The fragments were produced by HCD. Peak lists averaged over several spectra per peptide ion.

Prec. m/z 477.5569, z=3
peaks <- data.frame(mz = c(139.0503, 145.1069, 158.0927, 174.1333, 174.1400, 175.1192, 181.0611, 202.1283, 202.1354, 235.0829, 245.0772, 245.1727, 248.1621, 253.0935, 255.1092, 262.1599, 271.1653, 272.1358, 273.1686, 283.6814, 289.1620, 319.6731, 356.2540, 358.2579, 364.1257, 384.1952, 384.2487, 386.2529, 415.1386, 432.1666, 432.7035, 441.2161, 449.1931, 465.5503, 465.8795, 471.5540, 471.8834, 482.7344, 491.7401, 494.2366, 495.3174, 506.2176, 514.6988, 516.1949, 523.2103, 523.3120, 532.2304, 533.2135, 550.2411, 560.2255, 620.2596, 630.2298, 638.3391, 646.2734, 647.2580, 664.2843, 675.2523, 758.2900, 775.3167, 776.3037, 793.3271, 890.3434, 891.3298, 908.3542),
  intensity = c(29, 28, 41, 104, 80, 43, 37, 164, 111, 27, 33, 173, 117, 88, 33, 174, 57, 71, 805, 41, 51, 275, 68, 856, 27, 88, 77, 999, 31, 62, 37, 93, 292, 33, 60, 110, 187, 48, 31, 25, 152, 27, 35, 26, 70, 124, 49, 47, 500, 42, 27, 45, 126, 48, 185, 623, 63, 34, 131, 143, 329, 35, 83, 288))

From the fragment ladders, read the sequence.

From precursor m/z 477.5569 and charge 3+, the neutral mass comes to 1429.649 Da.

The y series is read from the C-terminus and starts from water plus a proton (19.018):
y1 175.1192: +156.1014 = R
y2 289.1620: +114.0428 = N
y(n) 449.1931: +160.0311 = possibly C + G
y(n) 550.2411: +101.0480 = T
y(n) 664.2843: +114.0432 = N
y(n) 793.3271: +129.0428 = E
y(n) 908.3542: +115.0271 = D
What remains between the final y ion and the whole peptide (MH+)? 522.30 = residues not identified by this step

b series, N-terminal residue first, counted from a proton (1.007):
b1 202.1283: +201.1210 = G with the terminal +144.10
b2 273.1686: +71.0403 = A
b3 386.2529: +113.0843 = L/I
b4 523.3120: +137.0591 = H
b5 638.3391: +115.0271 = D

From these steps alone: (itraq4)-GALHDENT[160.0311 Da]NR. Any L could be I.

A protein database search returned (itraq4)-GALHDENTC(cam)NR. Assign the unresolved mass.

- C(cam): calculated 160.031, observed 160.0311
Peptide mass: 1429.649 Da (calculated).

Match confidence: secure
Peak labels: 175.1192 [y1]; 289.1620 [y2]; 449.1931 [y3]; 550.2411 [y4]; 664.2843 [y5]; 793.3271 [y6]; 908.3542 [y7]; 523.2103 [y8++]; 202.1283 [b1]; 273.1686 [b2]; 386.2529 [b3]; 523.3120 [b4]; 262.1599 [b4++]; 638.3391 [b5]; 319.6731 [b5++]; 384.1952 [b6++]; 441.2161 [b7++]; 491.7401 [b8++]; 158.0927 [y1-NH3]; 272.1358 [y2-NH3]; 432.1666 [y3-NH3]; 532.2304 [y4-H2O]; 533.2135 [y4-NH3]; 646.2734 [y5-H2O]; 647.2580 [y5-NH3]; 775.3167 [y6-H2O]; 776.3037 [y6-NH3]; 890.3434 [y7-H2O]; 891.3298 [y7-NH3]; 514.6988 [y8-NH3++]; 432.7035 [b7-NH3++]; 482.7344 [b8-H2O++]; 620.2596 [b10-NH3++]; 174.1333 [a1]; 245.1727 [a2]; 358.2579 [a3]; 495.3174 [a4]; 471.5540 [p-H2O+++]; 471.8834 [p-NH3+++]; 245.0772 [internal DE]; 253.0935 [internal HD]; 145.1069 [tag ion]